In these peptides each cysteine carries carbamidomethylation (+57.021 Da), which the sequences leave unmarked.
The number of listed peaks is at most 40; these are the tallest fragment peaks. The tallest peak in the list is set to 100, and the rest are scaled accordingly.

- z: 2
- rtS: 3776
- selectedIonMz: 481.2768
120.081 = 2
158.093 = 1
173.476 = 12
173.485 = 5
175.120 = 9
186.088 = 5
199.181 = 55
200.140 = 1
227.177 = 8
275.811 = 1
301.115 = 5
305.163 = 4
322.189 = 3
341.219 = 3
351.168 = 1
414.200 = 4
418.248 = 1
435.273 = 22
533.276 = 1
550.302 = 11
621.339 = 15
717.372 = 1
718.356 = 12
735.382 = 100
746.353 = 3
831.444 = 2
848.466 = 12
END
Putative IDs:
1) LINADLFR	secure
Mods: none; Elemental formula: C44H72N12O12; Share of listed intensity explained: 92%
Matched peaks:
- 175.120: y1
- 322.189: y2
- 435.273: y3
- 550.302: y4
- 621.339: y5
- 735.382: y6
- 848.466: y7
- 227.177: b2
- 341.219: b3
- 158.093: y1-NH3
- 305.163: y2-NH3
- 418.248: y3-NH3
- 533.276: y4-NH3
- 717.372: y6-H2O
- 718.356: y6-NH3
- 831.444: y7-NH3
- 199.181: a2
- 186.088: internal-NA
- 301.115: internal-NAD
- 414.200: internal-INAD
- 120.081: immonium F

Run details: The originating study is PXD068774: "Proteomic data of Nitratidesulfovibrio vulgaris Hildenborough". The sample comes from Nitratidesulfovibrio vulgaris str. Hildenborough. Cell pellets freeze-thaw lysed, deoxycholate, DTT/IAA, in-solution trypsin digestion, BSA spike, C18 ziptip desalting; nanoLC C18 120-min gradient, Orbitrap Fusion positive mode, CID MS2 in ion trap, label-free. The sample: strain: Hildenborough DSM 644; material: whole cell pellet; treatment: no sulfamethoxazole; dose: 0 µM; medium: hydrogen, acetate, sulfate; time: day 31, late stationary phase; extract: tryptic digest of crude extract. The proteins were cleaved with trypsin. Mass spectrometer: Orbitrap Fusion. Fragmentation method: HCD.